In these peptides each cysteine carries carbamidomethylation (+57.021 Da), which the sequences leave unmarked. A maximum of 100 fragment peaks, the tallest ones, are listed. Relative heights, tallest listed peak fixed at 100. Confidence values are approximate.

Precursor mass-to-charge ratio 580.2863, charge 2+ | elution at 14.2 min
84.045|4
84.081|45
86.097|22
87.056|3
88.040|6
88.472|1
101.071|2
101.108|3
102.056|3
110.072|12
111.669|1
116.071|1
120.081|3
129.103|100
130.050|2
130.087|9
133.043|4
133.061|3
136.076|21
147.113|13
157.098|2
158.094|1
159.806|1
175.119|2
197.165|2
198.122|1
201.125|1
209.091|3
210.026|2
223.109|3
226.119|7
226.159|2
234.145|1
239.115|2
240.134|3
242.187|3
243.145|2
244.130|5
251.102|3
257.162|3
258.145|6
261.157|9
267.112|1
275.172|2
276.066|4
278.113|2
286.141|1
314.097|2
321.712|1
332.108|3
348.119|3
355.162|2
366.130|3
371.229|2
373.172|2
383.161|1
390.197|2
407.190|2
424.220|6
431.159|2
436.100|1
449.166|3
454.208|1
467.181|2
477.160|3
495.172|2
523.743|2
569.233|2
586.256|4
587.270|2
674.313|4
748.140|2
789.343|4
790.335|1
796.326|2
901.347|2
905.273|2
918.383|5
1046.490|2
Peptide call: LKEDSYYNK
ID confidence: very strong
Mods: none
Error: +2.0 ppm
Explained intensity: 70%
Bond coverage: 7 of 8
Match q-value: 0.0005
Source protein: Apoptosis-inducing factor, putative (PF3D7_0720400, Q8IBP8)
Location: 285-293
Species: Plasmodium falciparum
Precursor neutral mass: 1158.558 Da
Residues the ladder does not order: S5-Y6
Labelled peaks:
84.045  imm. E-H2O
84.081  imm. K-NH3
86.097  imm. L/I
87.056  imm. N
88.040  imm. D
101.108  imm. K
102.056  imm. E
129.103  y1-H2O
130.087  y1-NH3
136.076  imm. Y
147.113  y1
242.187  b2
243.145  y2-H2O
244.130  y2-NH3
261.157  y2
314.097  int. EDS-H2O
332.108  int. EDS
348.119  int. DSY-H2O
355.162  int. KED-H2O
366.130  int. DSY
371.229  b3
373.172  int. KED
407.190  y3-NH3
424.220  y3
495.172  int. EDSY
523.743  y8++
674.313  y5
789.343  y6
918.383  y7
1046.490  y8

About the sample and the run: The sample analysed here came from Plasmodium falciparum 3D7. Recorded for this sample: genotype: episomal PfRbx1-myc expression; treatment: Myc-Trap immunoprecipitation; extract: anti-Myc immunoprecipitate eluate. Proteolysis was carried out with trypsin. Acquired on Q Exactive HF with HCD.